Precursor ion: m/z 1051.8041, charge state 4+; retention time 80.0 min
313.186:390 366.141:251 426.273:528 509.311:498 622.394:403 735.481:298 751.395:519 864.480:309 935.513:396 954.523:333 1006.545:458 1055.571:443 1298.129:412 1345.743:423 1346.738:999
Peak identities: b(4) = 313.186, b(5) = 426.273, b(7)-H2O = 622.394, b(8)-H2O = 735.481, y(6) = 751.395, y(7) = 864.480, y(8) = 935.513, y(9) = 1006.545, y(12) = 1345.743
Hits:
#1 AVAALLTIPEAEKSPLM(ox)SEFQSQISSNPELAAIFESIQK (tentative, 60%)
Precursor neutral mass: 4203.187 Da

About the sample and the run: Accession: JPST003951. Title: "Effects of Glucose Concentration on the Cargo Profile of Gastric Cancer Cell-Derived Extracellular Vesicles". Sample origin: Mus musculus. Experimental condition: strain: GAN-KP gastric cancer cells; material: extracellular vesicles from conditioned medium. Protein cleavage by trypsin. The experiment used Q Exactive as its mass spectrometer.